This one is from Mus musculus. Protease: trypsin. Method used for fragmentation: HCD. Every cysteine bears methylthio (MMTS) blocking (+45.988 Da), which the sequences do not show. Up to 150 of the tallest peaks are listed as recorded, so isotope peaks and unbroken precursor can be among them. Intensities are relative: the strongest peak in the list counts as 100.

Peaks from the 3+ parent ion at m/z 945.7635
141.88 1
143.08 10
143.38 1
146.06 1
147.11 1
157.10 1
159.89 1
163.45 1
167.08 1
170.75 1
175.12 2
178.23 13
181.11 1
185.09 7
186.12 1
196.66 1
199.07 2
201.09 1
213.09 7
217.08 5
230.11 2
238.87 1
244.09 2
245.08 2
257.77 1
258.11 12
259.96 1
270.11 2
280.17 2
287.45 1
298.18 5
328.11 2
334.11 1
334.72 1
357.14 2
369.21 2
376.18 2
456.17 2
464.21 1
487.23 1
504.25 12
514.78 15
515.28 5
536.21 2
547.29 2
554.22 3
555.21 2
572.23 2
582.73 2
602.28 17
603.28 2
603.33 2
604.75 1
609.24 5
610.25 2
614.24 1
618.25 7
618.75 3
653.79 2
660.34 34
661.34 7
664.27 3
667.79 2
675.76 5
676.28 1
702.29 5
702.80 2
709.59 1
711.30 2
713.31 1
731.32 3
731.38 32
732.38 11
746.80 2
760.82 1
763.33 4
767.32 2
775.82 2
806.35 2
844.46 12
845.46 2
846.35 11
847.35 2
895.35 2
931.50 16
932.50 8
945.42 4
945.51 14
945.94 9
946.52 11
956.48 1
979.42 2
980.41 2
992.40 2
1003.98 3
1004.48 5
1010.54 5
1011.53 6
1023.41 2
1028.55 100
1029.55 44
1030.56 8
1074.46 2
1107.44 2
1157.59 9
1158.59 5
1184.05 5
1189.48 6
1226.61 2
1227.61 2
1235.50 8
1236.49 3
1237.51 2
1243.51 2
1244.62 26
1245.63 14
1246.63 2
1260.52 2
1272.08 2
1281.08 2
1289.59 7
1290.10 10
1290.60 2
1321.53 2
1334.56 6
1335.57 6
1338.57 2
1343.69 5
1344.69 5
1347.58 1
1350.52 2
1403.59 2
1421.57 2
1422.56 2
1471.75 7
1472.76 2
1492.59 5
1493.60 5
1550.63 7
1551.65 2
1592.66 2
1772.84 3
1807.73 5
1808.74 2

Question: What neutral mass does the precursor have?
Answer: 2834.269 Da [(m/z − 1.00728) × 3].

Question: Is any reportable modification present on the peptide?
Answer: None to report.

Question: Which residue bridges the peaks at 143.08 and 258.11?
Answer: Gap of 115.03 observed, consistent with residue mass 115.03 for aspartate (D).

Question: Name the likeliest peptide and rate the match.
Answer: AADPDGSTNPHGEDGAVSEPSLAGVQSNR, fairly high

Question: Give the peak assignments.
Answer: {"1028.55": "y10", "1029.55": "y10+i", "660.34": "y6", "731.38": "y7", "1244.62": "y12", "931.50": "y9", "514.78": "y10²⁺", "1245.63": "y12+i", "844.46": "y8", "258.11": "b3", "504.25": "y4", "732.38": "y7+i", "143.08": "b2", "1290.10": "y26²⁺+i", "1157.59": "y11", "932.50": "y9+i", "1030.56": "y10+2i", "213.09": "int. DP", "661.34": "y6+i", "185.09": "int. PS", "1289.59": "y26²⁺", "1471.75": "y15", "1011.53": "y10-NH3", "1807.73": "b19", "1158.59": "y11+i", "217.08": "int. SE", "1004.48": "y20²⁺+i", "1492.59": "b16", "1010.54": "y10-H2O", "1343.69": "y13", "1344.69": "y13+i", "515.28": "y10²⁺+i", "298.18": "int. PSL", "1493.60": "b16+i", "1003.98": "y20²⁺", "1772.84": "y18", "1281.08": "y26-NH3²⁺", "1808.74": "b19+i", "1246.63": "y12+2i", "328.11": "int. DPD", "280.17": "int. PSL-H2O", "572.23": "int. PDGSTN", "1290.60": "y26²⁺+2i", "357.14": "int. PDGS", "199.07": "int. SE-H2O", "369.21": "int. PSLA", "845.46": "y8+i", "245.08": "int. ED", "1226.61": "y12-H2O", "175.12": "y1", "603.33": "y5", "270.11": "int. PDG", "1472.76": "y15+i", "230.11": "a3", "1227.61": "y12-H2O+i", "746.80": "b16²⁺", "536.21": "int. PHGED", "244.09": "int. DGA", "614.24": "b7", "487.23": "y4-NH3", "157.10": "int. GV", "167.08": "int. PS-H2O"}

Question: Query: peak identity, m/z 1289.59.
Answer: The ion y26²⁺ accounts for m/z 1289.59: the last 26 residues (PDGSTNPHGEDGAVSEPSLAGVQSNR), charge 2+.

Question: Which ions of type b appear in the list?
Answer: b2, b3, b7, b16 and b19.

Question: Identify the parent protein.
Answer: Structure-specific endonuclease subunit SLX4 (Slx4, Q6P1D7), residues 684 to 712.

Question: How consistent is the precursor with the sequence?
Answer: The calculated value is m/z 945.7641, and the resulting error is -0.6 ppm.